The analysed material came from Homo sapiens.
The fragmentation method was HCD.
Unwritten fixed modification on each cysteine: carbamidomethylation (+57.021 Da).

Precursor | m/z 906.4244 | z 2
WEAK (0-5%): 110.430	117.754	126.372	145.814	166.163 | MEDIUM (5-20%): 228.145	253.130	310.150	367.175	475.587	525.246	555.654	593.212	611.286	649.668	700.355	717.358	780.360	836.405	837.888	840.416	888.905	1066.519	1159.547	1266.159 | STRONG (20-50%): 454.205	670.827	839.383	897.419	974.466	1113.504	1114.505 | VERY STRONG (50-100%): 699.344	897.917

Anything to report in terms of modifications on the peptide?
Negative.

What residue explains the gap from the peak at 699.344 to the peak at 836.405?
Gap of 137.061 observed, consistent with residue mass 137.059 for histidine (H).

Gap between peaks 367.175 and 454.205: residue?
A residue mass of 87.032, that of serine (S), matches the observed gap of 87.030.

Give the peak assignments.
* 253.130 = y2 +PH
* 310.150 = y3 +G
* 367.175 = y4 +G
* 454.205 = y5 +S
* 525.246 = y6 +A
* 839.383 = y8 +WQ
* 1113.504 = y10 +HH
* 228.145 = b2 +AR
* 699.344 = b6
* 836.405 = b7 +H
* 1159.547 = b9 +HW
* 780.360 = b14 2+
* 670.827 = b11-H2O 2+
* 897.419 = prec-H2O 2+
* 897.917 = prec-NH3 2+

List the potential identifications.
ARQEVDHHWQASGGPH (99%)